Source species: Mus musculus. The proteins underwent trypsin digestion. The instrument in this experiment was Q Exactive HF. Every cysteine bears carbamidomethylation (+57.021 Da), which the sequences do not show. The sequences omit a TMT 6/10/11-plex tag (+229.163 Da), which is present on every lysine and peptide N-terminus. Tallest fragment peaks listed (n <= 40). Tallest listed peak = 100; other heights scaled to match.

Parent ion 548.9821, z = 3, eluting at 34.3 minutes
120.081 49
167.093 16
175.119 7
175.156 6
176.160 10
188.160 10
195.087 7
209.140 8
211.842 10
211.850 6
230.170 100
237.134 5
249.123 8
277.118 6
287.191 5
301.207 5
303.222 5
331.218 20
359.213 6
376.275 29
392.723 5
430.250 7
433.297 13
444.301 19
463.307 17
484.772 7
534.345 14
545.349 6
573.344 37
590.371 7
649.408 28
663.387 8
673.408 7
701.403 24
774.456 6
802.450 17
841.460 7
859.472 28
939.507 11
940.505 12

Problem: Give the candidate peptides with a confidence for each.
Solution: TLEQTGHVSSK
Estimated probability: 99%

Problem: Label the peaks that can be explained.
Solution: cleaved tag 230.17, a1 303.22, b1 331.22, y1 376.28, b2 444.30, y2 463.31, a3 545.35, b3 573.34, y4 649.41, a4 673.41, b4 701.40, a5 774.46, b5 802.45, b6-H2O 841.46, b6 859.47

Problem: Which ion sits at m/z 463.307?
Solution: What appears at m/z 463.307 is y2, namely the last 2 residues (SK), charge 1+.

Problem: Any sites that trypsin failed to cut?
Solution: Missed cleavages: none.